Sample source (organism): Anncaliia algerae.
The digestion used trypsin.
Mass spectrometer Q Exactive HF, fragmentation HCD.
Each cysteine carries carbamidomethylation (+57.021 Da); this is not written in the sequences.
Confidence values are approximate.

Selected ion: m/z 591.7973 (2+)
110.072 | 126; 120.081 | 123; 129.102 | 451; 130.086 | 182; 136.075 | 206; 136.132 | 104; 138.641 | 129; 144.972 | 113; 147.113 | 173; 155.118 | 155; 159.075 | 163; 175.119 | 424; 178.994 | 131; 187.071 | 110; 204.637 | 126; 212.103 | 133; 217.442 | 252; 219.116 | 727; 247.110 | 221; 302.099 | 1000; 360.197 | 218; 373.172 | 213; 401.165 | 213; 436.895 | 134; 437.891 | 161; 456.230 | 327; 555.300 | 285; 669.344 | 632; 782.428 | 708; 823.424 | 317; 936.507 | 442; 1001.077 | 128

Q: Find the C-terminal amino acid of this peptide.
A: Arginine, R.

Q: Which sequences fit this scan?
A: ADDVINVSGHR
Estimated confidence: 99%
Close rivals: none

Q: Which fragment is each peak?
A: 110.07 immonium H, 159.08 a2, 175.12 y1, 187.07 b2, 302.10 b3, 373.17 a4, 401.17 b4, 456.23 y4, 555.30 y5, 669.34 y6, 782.43 y7

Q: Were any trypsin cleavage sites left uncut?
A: No, none.

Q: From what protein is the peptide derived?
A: acetate--CoA ligase (H312_00033, A0A059F595), residues 438 to 448.